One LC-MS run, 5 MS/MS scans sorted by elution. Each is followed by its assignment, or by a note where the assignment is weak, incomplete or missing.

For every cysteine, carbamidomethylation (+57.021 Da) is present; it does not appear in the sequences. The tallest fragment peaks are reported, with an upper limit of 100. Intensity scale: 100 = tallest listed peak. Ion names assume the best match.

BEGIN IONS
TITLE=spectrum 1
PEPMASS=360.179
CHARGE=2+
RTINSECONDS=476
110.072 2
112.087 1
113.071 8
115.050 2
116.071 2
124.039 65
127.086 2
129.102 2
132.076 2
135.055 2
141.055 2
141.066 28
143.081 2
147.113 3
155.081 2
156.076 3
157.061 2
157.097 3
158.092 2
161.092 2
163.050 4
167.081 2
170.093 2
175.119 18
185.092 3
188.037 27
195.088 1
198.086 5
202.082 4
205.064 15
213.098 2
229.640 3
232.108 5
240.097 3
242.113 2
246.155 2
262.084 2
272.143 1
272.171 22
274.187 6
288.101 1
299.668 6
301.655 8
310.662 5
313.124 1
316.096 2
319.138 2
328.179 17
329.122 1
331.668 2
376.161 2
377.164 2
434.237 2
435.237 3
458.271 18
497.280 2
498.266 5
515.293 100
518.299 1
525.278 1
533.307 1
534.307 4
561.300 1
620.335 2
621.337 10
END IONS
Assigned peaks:
m/z 175.119: y1 +R
m/z 274.187: y2 +V
m/z 458.271: y4 +PS
m/z 229.640: y4(2+)
m/z 515.293: y5 +G
m/z 331.668: y6(2+) +M[+15.9949]
m/z 205.064: b2 +GM[+15.9949]
m/z 262.084: b3 +G
m/z 158.092: y1-17
m/z 497.280: y5-18
m/z 498.266: y5-17
m/z 299.668: y6-64(2+)
m/z 141.066: b2-64
m/z 198.086: b3-64
m/z 328.179: precursor-64(2+)
m/z 242.113: internal-GPS
m/z 112.087: R-17 immonium
Assignment: GM[+15.9949]GPSVR (75%)

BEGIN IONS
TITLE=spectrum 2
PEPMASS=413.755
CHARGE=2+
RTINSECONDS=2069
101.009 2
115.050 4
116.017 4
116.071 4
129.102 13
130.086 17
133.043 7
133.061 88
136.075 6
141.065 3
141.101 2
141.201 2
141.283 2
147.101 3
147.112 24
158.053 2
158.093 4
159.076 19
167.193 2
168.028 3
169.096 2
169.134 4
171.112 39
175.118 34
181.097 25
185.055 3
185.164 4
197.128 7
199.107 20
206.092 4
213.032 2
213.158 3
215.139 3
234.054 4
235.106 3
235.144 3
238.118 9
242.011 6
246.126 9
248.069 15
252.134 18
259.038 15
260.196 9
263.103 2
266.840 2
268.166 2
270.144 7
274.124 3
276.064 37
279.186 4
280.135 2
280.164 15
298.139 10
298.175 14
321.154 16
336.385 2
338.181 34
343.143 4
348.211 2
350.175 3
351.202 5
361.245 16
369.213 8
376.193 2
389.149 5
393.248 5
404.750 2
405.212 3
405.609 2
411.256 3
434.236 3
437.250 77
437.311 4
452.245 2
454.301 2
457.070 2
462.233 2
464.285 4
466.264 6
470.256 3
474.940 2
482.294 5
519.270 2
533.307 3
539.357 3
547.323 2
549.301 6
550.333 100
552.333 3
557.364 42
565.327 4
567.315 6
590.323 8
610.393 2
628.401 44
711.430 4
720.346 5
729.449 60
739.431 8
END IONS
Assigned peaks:
m/z 147.112: y1 +K
m/z 260.196: y2 +I
m/z 361.245: y3 +T
m/z 557.364: y5 +PV
m/z 279.186: y5(2+)
m/z 628.401: y6 +A
m/z 729.449: y7 +T
m/z 199.107: b2 +PT
m/z 270.144: b3 +A
m/z 466.264: b5 +PV
m/z 567.315: b6 +T
m/z 129.102: y1-18
m/z 130.086: y1-17
m/z 539.357: y5-18
m/z 610.393: y6-18
m/z 181.097: b2-18
m/z 252.134: b3-18
m/z 549.301: b6-18
m/z 171.112: a2
m/z 404.750: precursor-18(2+)
m/z 268.166: internal-APV
m/z 280.164: internal-PVT-18
m/z 298.175: internal-PVT
m/z 369.213: internal-TAPV
m/z 411.256: internal-PVTI
Assignment: PTAPVTIK (85%)

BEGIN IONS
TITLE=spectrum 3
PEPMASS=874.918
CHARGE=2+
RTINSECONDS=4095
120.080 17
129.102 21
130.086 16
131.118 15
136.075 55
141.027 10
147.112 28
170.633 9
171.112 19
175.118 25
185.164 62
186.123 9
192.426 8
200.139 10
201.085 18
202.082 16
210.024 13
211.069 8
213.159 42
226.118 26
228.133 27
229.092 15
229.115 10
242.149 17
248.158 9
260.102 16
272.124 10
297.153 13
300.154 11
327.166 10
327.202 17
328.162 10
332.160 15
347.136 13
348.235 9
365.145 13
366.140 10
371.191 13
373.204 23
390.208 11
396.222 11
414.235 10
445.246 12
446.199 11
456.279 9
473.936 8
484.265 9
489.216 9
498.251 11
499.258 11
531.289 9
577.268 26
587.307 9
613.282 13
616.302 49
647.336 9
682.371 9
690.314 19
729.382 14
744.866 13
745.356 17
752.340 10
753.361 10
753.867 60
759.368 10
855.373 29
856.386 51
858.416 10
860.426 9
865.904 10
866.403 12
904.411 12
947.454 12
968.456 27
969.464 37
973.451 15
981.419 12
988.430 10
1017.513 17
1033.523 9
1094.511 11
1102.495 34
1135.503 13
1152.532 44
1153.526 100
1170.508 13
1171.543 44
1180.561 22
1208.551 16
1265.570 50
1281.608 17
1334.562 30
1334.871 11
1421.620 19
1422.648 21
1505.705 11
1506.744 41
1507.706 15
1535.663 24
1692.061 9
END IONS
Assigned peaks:
m/z 175.118: y1 +R
m/z 616.302: y5
m/z 729.382: y6 +L
m/z 973.451: y8 +DE
m/z 1102.495: y9 +E
m/z 171.112: b2 +VA
m/z 300.154: b3 +E
m/z 371.191: b4 +A
m/z 647.336: b6 +LY
m/z 865.904: precursor-18(2+)
m/z 866.403: precursor-17(2+)
m/z 136.075: Y immonium
Assignment: VAEALYEDELPSQER (98%)

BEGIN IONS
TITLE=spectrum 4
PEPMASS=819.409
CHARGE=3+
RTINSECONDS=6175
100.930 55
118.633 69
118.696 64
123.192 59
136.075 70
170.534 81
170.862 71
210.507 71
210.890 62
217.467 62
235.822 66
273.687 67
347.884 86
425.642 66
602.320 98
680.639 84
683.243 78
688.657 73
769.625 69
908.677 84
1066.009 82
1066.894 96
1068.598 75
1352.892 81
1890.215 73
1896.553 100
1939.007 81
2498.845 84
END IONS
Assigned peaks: no assignments
Assignment: unidentified

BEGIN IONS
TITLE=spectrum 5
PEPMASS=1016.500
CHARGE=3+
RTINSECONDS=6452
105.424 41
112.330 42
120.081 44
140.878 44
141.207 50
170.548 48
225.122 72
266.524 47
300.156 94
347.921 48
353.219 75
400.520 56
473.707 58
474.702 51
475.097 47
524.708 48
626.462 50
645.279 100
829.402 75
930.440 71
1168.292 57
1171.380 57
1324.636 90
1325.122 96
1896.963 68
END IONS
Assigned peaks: no assignments
Assignment: unidentified

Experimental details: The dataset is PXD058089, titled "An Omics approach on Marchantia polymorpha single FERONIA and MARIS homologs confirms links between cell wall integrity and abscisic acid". Material from Marchantia polymorpha was analysed. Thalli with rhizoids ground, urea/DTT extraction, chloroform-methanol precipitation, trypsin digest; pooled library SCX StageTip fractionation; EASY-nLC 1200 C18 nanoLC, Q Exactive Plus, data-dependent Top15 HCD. The sample: run type: fraction series; material: thallus with rhizoids; pooled conditions: Tak-1, Tak-2, Mpfer-1, Mpmri-1; extract: strong cation exchange fractionation; fraction: SCX fraction 5. Peptides were produced with trypsin as the protease. Fragmentation by HCD; spectra measured on Q Exactive Plus.